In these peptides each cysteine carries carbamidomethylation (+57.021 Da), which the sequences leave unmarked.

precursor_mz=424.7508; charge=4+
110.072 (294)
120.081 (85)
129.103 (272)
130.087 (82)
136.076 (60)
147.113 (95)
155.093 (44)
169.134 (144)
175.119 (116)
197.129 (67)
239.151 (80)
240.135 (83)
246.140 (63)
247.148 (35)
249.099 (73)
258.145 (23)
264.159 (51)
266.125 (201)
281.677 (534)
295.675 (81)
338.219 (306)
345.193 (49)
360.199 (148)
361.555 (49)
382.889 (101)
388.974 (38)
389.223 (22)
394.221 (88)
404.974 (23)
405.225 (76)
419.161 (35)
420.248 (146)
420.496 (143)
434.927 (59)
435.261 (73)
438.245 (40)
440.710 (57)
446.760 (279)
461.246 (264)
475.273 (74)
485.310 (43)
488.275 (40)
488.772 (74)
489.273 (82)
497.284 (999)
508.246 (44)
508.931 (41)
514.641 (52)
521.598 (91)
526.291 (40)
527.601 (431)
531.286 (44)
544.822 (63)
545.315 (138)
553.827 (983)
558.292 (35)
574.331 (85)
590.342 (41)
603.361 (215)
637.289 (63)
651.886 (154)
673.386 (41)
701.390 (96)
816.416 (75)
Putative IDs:
#1 HQKPVLTGQRFKTR (0.99)
Elemental formula: C75H126N26O19
Monoisotopic mass: 1694.9693 Da
Share of listed intensity explained: 56%
Bonds covered: 7 of 13
Species: Homo sapiens
Observed mass: 1694.974 Da
Fragment ions:
- y(8)++, 497.284
- y(9)++, 553.827
- imm H, 110.072
- y(7)++, 446.760
- y(10)++, 603.361
- b(2), 266.125
- y(11)++, 651.886
- precursor-H2O++++, 420.248
- internal PV-CO, 169.134
- precursor-NH3++++, 420.496
- y(9)-NH3++, 545.315
- y(1), 175.119
- b(3), 394.221
- imm F, 120.081
- y(8)-NH3++ M+1, 489.273
- b(5)++, 295.675
- y(8)-NH3++, 488.772
- y(11)+++ M+1, 435.261
- b(2)-NH3, 249.099
- internal PV, 197.129
- y(9)-H2O++, 544.822
- b(4)++, 246.140
- y(11)+++, 434.927
- b(5), 590.342
- y(7)-NH3++, 438.245
- y(8)-H2O++, 488.275

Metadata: The sample is from Homo sapiens. The enzyme used for digestion was trypsin. The spectra were recorded with HCD fragmentation.